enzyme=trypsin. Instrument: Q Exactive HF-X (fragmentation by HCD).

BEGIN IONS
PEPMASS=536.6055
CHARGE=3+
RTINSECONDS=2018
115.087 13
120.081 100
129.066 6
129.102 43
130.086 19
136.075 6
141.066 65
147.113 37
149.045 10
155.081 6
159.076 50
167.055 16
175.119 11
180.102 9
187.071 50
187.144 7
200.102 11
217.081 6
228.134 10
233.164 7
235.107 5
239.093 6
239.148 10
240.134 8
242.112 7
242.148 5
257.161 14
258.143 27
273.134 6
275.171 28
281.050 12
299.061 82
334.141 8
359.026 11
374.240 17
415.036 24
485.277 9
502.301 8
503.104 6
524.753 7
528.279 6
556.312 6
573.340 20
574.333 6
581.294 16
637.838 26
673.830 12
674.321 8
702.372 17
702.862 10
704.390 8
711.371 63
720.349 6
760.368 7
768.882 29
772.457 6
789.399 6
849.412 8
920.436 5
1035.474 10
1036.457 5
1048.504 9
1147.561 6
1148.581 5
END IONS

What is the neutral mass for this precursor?
By the relation M = (m/z − 1.00728) × 3, M is 1606.795 Da.

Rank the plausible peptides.
ADFIRESSEAQVQK 99%

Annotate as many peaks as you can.
147.113 y1+, 275.171 y2+, 374.240 y3+, 502.301 y4+, 573.340 y5+, 702.372 y6+, 789.399 y7+, 581.294 y10++, 637.838 y11++, 711.371 y12++, 768.882 y13++, 187.071 b2+, 334.141 b3+, 1035.474 b9+, 129.102 y1-H2O+, 130.086 y1-NH3+, 257.161 y2-H2O+, 258.143 y2-NH3+, 485.277 y4-NH3+, 556.312 y5-NH3+, 702.862 y12-NH3++, 760.368 y13-NH3++, 159.076 a2+, 200.102 internal-AQ, 217.081 internal-ES, 228.134 internal-QV, 120.081 imm. F